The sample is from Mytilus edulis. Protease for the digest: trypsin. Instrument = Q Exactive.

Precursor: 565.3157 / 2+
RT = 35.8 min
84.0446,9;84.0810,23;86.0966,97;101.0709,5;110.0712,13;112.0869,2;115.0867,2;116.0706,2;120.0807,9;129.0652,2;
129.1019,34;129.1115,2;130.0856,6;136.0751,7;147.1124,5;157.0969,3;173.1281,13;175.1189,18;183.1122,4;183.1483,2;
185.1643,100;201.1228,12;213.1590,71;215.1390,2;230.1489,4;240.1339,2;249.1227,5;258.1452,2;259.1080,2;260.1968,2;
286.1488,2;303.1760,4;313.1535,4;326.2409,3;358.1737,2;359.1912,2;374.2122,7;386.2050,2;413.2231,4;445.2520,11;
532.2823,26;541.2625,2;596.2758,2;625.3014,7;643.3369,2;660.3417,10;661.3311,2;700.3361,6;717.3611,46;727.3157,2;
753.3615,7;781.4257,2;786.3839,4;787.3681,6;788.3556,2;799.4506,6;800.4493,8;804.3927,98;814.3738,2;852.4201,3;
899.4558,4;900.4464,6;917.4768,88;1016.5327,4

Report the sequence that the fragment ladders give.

The precursor is at m/z 565.3157, its charge is 2+, and its neutral mass is 1128.617 Da.

y series, C-terminal end first, starting from the mass of water plus a proton (19.018):
y1 175.1189: +156.1011 = R
y2 303.1760: +128.0571 = Q
y3 374.2122: +71.0362 = A
y4 445.2520: +71.0398 = A
y5 532.2823: +87.0303 = S
y6 660.3417: +128.0594 = Q
y7 717.3611: +57.0194 = G
y8 804.3927: +87.0316 = S
y9 917.4768: +113.0841 = L/I
y10 1016.5327: +99.0559 = V
Delta mass, final y ion to intact peptide (MH+): 113.09 = L/I

The b ladder begins at 1.007 (a proton) and is read from the N-terminus:
b2 213.1590: +212.1517 = possibly L/I + V
b3 326.2409: +113.0819 = L/I

The peptide comes out as LVLSGQSAAQR, calculated mass 1128.625 Da. These steps cannot tell L from I.

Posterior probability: 90%
Identified fragments:
imm Q-NH3 84.0446
imm L/I 86.0966
imm Q 101.0709
imm R-NH3 112.0869
imm R 129.1115
internal LS-CO 173.1281
y1 175.1189
internal LS-H2O 183.1122
a2 185.1643
internal LS 201.1228
b2 213.1590
internal LSG-H2O 240.1339
internal LSG 258.1452
y2-NH3 286.1488
y2 303.1760
b3 326.2409
internal QSAA 358.1737
y3 374.2122
internal LSGQ 386.2050
y4 445.2520
y5 532.2823
y6 660.3417
y7-NH3 700.3361
y7 717.3611
y8-H2O 786.3839
y8-NH3 787.3681
y8 804.3927
y9-H2O 899.4558
y9-NH3 900.4464
y9 917.4768
y10 1016.5327